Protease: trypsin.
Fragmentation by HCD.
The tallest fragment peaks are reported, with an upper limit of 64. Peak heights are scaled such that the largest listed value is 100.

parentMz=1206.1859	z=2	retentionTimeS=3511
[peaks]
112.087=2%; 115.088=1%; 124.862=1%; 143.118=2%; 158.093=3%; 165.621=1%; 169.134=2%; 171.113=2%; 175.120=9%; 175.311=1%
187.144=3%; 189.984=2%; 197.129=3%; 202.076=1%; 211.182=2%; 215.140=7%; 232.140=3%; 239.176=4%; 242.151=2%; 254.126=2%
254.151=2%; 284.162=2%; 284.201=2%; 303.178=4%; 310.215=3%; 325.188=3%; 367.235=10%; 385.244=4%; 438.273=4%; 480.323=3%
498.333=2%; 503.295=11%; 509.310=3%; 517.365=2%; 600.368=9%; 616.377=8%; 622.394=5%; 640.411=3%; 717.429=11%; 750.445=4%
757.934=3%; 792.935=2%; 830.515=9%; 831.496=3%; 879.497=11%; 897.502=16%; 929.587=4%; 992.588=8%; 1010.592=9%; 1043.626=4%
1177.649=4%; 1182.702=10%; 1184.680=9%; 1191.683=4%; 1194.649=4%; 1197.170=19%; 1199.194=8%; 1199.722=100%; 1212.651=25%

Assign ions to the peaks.
175.12 y1; 232.14 y2; 303.18 y3; 503.30 y5; 616.38 y6; 717.43 y7; 830.52 y8; 929.59 y9; 1199.72 y11; 600.37 y11^2; 757.93 y14^2; 171.11 b2; 284.20 b3; 385.24 b4; 498.33 b5; 640.41 b7; 897.50 b9; 1010.59 b10; 1212.65 b12; 158.09 y1-17; 1182.70 y11-17; 367.24 b4-18; 480.32 b5-18; 622.39 b7-18; 750.45 b8-18; 879.50 b9-18; 992.59 b10-18; 1194.65 b12-18; 143.12 a2; 1197.17 p-18^2; 187.14 int IT-28; 197.13 int IT-18; 215.14 int IT; 242.15 int LAG; 112.09 immonium R-17

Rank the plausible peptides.
GLITIAAQELSDNRVITLSLAGR (confidence 99%)

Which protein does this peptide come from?
Copine-2 (CPNE2, Q96FN4), residues 142 to 164.